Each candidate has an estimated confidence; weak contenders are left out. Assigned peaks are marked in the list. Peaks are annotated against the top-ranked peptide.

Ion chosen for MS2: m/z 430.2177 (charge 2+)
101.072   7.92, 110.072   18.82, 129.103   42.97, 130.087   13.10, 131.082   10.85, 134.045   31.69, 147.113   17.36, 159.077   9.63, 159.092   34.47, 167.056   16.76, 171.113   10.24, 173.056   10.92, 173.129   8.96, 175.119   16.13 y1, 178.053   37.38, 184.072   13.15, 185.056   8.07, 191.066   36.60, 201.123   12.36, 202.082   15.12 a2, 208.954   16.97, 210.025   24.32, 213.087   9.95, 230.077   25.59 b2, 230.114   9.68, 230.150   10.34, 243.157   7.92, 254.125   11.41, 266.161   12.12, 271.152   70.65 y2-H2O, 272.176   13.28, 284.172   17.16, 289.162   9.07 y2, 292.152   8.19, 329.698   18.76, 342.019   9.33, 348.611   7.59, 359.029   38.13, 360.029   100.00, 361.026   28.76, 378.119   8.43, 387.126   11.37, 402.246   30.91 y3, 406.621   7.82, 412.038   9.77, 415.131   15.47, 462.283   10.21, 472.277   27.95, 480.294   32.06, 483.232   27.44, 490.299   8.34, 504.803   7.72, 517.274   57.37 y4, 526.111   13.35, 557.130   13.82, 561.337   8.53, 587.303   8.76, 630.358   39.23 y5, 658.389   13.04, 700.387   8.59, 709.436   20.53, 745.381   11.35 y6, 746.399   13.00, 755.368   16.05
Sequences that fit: {"NDLDLNR": "99%"}
Modified residues: none | Elemental formula: C34H58N12O14 | Precursor error: +1.5 ppm | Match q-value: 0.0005 | Taxon: Homo sapiens | Neutral mass: 858.421 Da | Stretches of unproven order: none

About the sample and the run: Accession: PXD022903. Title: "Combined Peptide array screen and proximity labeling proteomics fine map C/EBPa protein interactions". The origin of the sample is Homo sapiens. Sample details: strain: NB4; material: cells; genotype: BirA* ligase only (control); extract: neutravidin pulldown of biotinylated proteins; method: BioID, label-free DDA, Q Exactive HF-X. Cleavage enzyme: trypsin. Precursors were fragmented using HCD.